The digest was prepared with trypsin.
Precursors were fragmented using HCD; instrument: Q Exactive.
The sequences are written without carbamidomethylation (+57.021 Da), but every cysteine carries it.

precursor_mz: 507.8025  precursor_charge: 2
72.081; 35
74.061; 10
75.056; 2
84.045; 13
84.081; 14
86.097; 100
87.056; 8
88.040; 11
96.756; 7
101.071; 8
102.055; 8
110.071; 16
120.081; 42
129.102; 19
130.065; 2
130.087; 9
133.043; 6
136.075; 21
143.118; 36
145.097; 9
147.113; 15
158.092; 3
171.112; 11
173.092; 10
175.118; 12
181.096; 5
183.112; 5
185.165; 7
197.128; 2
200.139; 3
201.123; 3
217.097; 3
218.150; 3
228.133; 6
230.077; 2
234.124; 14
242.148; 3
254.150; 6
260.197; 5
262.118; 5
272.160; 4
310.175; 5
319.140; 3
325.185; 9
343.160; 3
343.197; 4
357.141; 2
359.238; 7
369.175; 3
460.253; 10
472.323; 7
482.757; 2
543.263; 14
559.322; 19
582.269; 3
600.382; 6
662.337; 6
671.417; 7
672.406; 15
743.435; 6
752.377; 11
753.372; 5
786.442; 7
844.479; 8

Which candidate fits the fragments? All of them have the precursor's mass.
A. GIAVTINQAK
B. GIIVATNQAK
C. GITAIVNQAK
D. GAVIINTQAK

Answer: C, GITAIVNQAK. b and y ions with a match: 6 for A, 5 for B, 10 for C and 3 for D.

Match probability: 99%
Identified fragments: 147.113 y1; 218.150 y2; 460.253 y4; 559.322 y5; 672.406 y6; 743.435 y7; 844.479 y8; 171.112 b2; 272.160 b3; 343.197 b4; 129.102 y1-H2O; 130.087 y1-NH3; 200.139 y2-H2O; 201.123 y2-NH3; 254.150 b3-H2O; 325.185 b4-H2O; 143.118 a2; 145.097 internal TA-CO; 173.092 internal TA; 72.081 Imm-V; 74.061 Imm-T; 84.045 Imm-Q-NH3; 84.081 Imm-K-NH3; 86.097 Imm-L/I; 87.056 Imm-N; 101.071 Imm-Q